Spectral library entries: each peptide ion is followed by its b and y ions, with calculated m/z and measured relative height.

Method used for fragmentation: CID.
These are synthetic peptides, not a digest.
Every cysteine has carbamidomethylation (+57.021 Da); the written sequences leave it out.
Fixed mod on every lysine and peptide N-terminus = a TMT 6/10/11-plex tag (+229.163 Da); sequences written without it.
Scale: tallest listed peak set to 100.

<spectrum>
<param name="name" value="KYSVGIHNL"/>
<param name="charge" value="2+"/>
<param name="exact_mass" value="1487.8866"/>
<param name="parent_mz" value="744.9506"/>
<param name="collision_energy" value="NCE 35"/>
<mz>248.648 383.204 468.800 496.288 497.310 553.309 587.428 622.382 652.378 679.403 750.491 837.523 902.473 936.592 993.613 1106.697 1243.756</mz>
<rel_int>1 13 2 2 17 29 11 100 4 89 1 5 5 12 12 44 2</rel_int>
<label>"y4^2" "y3" "b4^2" "y4" "b5^2" "y5" "b1" "b7^2" "y6" "b8^2" "b2" "b3" "y8" "b4" "b5" "b6" "b7"</label>
</spectrum>

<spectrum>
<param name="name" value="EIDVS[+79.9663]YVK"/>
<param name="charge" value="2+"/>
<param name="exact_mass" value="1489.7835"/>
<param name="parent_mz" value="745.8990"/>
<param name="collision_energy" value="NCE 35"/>
<mz>359.213 376.276 403.207 472.297 475.344 510.254 566.796 587.324 638.407 686.392 805.406 853.391 904.474 1016.454 1019.501 1115.522</mz>
<rel_int>8 100 3 17 61 6 6 22 97 7 1 90 8 31 7 46</rel_int>
<label>"b1" "y1" "y4^2" "b2" "y2" "y6^2" "y7^2" "b3" "y3" "b4" "y4" "b5" "y5" "b6" "y6" "b7"</label>
</spectrum>

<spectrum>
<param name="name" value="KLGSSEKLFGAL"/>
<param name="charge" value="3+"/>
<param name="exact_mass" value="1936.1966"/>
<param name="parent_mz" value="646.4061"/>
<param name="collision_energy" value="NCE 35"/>
<mz>294.218 350.760 379.270 422.786 466.302 530.824 587.428 590.842 700.512 709.453 757.534 765.995 839.529 868.040 877.571 903.558 1006.613 1060.640 1093.646 1180.677 1237.699 1350.783</mz>
<rel_int>31 31 38 38 31 54 31 15 8 100 8 92 38 31 38 38 8 8 15 8 15 8</rel_int>
<label>"b1^2" "b2^2" "b3^2" "b4^2" "b5^2" "b6^2" "b1" "y9^2" "b2" "b7^2" "b3" "b8^2" "b9^2" "b10^2" "y6" "b11^2" "y7" "b6" "y8" "y9" "y10" "y11"</label>
</spectrum>

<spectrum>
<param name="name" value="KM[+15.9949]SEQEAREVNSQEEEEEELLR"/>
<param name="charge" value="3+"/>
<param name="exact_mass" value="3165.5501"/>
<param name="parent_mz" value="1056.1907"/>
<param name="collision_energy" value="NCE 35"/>
<mz>639.842 788.415 917.457 950.538 980.466 1109.017 1190.079 1207.639 1254.600 1496.727 1504.676</mz>
<rel_int>12 12 12 12 100 25 12 12 12 12 25</rel_int>
<label>"b7^2" "y6" "y7" "b4" "y16^2" "y18^2" "b16^2" "b6" "b17^2" "b21^2" "y12"</label>
</spectrum>

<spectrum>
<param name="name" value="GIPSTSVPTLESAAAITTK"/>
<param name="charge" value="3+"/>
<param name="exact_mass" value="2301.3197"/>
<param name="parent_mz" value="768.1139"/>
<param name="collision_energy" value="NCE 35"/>
<mz>376.276 400.276 477.323 578.371 685.408 691.455 716.416 772.440 833.529 871.509 904.567 952.033</mz>
<rel_int>97 13 87 100 3 46 5 5 18 67 28 3</rel_int>
<label>"y1" "b2" "y2" "y3" "b5" "y4" "y12^2" "b6" "y6" "b7" "y7" "y17^2"</label>
</spectrum>

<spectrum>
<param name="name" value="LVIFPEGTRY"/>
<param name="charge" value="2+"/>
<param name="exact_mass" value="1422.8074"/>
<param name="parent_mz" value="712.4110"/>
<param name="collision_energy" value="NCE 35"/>
<mz>338.182 343.254 439.230 442.323 496.251 541.287 555.407 621.874 625.294 702.475 722.347 799.528 869.415 928.570 982.499 985.592 1081.568 1086.640</mz>
<rel_int>2 65 2 83 90 3 86 100 3 82 42 10 64 86 84 9 85 10</rel_int>
<label>"y2" "b1" "y3" "b2" "y4" "y9^2" "b3" "b9^2" "y5" "b4" "y6" "b5" "y7" "b6" "y8" "b7" "y9" "b8"</label>
</spectrum>

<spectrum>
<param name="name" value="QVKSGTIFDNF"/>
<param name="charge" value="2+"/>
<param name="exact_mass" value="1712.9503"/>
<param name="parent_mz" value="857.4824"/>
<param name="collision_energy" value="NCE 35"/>
<mz>358.229 457.297 479.808 530.332 586.874 660.408 717.922 774.943 813.378 814.555 901.587 1059.656 1172.740 1257.668 1356.736</mz>
<rel_int>2 1 2 9 14 12 100 47 2 4 2 2 3 2 2</rel_int>
<label>"b1" "b2" "b5^2" "b6^2" "b7^2" "b8^2" "b9^2" "b10^2" "y7" "b3" "b4" "b6" "b7" "y9" "y10"</label>
</spectrum>

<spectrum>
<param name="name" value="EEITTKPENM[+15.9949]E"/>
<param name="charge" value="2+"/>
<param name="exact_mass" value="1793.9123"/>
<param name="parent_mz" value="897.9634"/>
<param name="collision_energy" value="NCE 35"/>
<mz>359.213 409.139 488.255 538.181 547.273 580.850 601.339 629.376 635.234 654.339 693.898 702.387 750.919 803.435 824.437 992.492 1093.540 1160.693 1194.587 1307.671 1386.788 1436.714 1500.831</mz>
<rel_int>17 3 41 2 1 34 26 6 39 2 100 26 73 22 83 11 16 77 15 12 5 3 1</rel_int>
<label>"b1" "y3" "b2" "y4" "y7^2" "b6^2" "b3" "b7^2" "y5" "y9^2" "b8^2" "b4" "b9^2" "b5" "b10^2" "y6" "y7" "b6" "y8" "y9" "b8" "y10" "b9"</label>
</spectrum>

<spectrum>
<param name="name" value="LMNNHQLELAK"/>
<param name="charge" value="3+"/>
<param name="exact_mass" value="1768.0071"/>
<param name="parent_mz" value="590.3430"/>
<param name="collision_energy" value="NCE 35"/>
<mz>343.254 345.223 376.276 420.223 447.313 465.795 474.295 484.253 534.324 540.795 560.397 605.316 648.367 661.858 689.440 697.377 702.381 713.887 802.524 839.440 930.582</mz>
<rel_int>3 2 38 21 56 5 2 100 5 49 45 58 4 32 51 31 15 3 53 20 7</rel_int>
<label>"b1" "y4^2" "y1" "b5^2" "y2" "y6^2" "b2" "b6^2" "y7^2" "b7^2" "y3" "b8^2" "y9^2" "b9^2" "y4" "b10^2" "b4" "y10^2" "y5" "b5" "y6"</label>
</spectrum>

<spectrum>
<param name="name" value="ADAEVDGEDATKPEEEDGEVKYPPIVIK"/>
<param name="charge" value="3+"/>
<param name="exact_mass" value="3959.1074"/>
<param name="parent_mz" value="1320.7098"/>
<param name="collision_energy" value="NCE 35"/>
<mz>376.276 416.234 487.271 489.360 588.428 616.314 701.512 708.473 715.382 758.007 798.565 822.529 830.409 851.039 879.452 887.431 895.618 908.553 943.973 973.074 1008.494 1016.473 1037.595 1058.681 1073.015 1102.117 1130.529 1131.500 1150.643 1159.040 1202.537 1223.561 1273.095 1303.585 1329.272 1379.796 1415.939 1451.724 1472.828 1515.007 1533.256 1537.349 1565.860 1581.782 1623.373 1630.308 1644.050 1660.843 1672.908 1686.851 1701.072 1736.385 1737.429 1772.948 1792.927 1816.098 1830.461 1886.938 1945.141</mz>
<rel_int>2 5 1 3 6 8 1 4 7 8 6 1 47 52 4 3 36 2 4 8 4 10 6 17 12 2 36 39 20 6 3 6 40 14 4 6 76 19 12 9 22 1 100 5 10 3 5 15 6 5 19 11 5 15 11 7 3 4 1</rel_int>
<label>"y1" "b2" "b3" "y2" "y3" "b4" "y4" "y8^2" "b5" "y9^2" "y5" "y10^2" "b6" "y11^2" "b13^2" "b7" "y6" "y12^2" "b14^2" "y13^2" "b15^2" "b8" "y14^2" "y7" "b16^2" "y15^2" "b17^2" "b9" "y16^2" "b18^2" "b10" "b19^2" "b20^2" "b11" "y17^2" "y18^2" "y8" "b21^2" "y20^2" "y9" "b22^2" "y21^2" "y22^2" "b23^2" "y23^2" "b24^2" "y10" "b12" "y24^2" "b25^2" "y11" "b26^2" "y25^2" "y26^2" "b27^2" "y12" "y27^2" "b14" "y13"</label>
</spectrum>

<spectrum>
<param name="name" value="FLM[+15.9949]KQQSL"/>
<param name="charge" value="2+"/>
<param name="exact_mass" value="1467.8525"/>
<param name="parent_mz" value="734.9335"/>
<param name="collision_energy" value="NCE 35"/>
<mz>347.193 377.239 475.251 490.323 497.812 546.818 561.841 625.870 637.358 669.386 832.509 979.544 994.616 1092.628 1122.675 1250.733</mz>
<rel_int>2 49 4 40 12 2 23 61 98 100 33 21 7 25 6 29</rel_int>
<label>"y3" "b1" "y4" "b2" "b4^2" "y7^2" "b5^2" "b6^2" "b3" "b7^2" "y5" "y6" "b4" "y7" "b5" "b6"</label>
</spectrum>